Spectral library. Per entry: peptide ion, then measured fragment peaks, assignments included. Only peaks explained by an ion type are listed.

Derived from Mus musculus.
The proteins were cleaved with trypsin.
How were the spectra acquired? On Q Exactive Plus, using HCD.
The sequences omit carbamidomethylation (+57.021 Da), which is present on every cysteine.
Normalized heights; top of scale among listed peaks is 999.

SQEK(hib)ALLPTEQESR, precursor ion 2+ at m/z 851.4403
1. 175.120 48 <y1>
2. 199.071 30 <b2-NH3>
3. 216.099 221 <b2>
4. 262.152 96 <y2>
5. 286.177 40 <internal K(hib)A>
6. 326.173 86 <internal EK(hib)-H2O>
7. 328.114 29 <b3-NH3>
8. 344.183 68 <internal EK(hib)>
9. 345.141 116 <b3>
10. 397.210 111 <internal EK(hib)A-H2O>
11. 399.262 56 <internal K(hib)AL>
12. 415.221 72 <internal EK(hib)A>
13. 519.257 73 <y4>
14. 528.305 30 <internal EK(hib)AL>
15. 541.265 31 <b4-H2O>
16. 559.275 58 <b4>
17. 612.300 46 <b5-H2O>
18. 630.311 76 <b5>
19. 743.392 34 <b6>
20. 749.346 35 <y6>
21. 828.388 40 <y7-H2O>
22. 829.377 79 <y7-NH3>
23. 846.398 999 <y7>
24. 959.482 366 <y8>
25. 1072.569 319 <y9>
26. 1143.604 334 <y10>
27. 1357.746 86 <y11>
28. 1486.780 47 <y12>
Est. probability: 90%

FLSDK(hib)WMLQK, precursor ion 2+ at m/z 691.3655
1. 120.081 999 <immonium F>
2. 129.103 87 <y1-H2O>
3. 130.086 60 <y1-NH3>
4. 147.113 90 <y1>
5. 159.092 89 <immonium W>
6. 201.125 54 <internal LS>
7. 233.166 657 <a2>
8. 242.151 62 <internal LQ>
9. 257.163 79 <y2-H2O>
10. 258.145 132 <y2-NH3>
11. 261.160 130 <b2>
12. 275.173 107 <y2>
13. 318.127 50 <internal WM>
14. 330.169 59 <internal DK(hib)>
15. 388.256 145 <y3>
16. 417.198 239 <internal SDK(hib)>
17. 516.249 42 <internal DK(hib)W>
18. 519.298 156 <y4>
19. 532.261 51 <internal K(hib)WM>
20. 603.279 125 <internal SDK(hib)W>
21. 705.374 130 <y5>
22. 919.512 80 <y6>
23. 1034.546 66 <y7>
24. 1104.556 43 <y8-NH3>
25. 1121.570 263 <y8>
Est. probability: 90%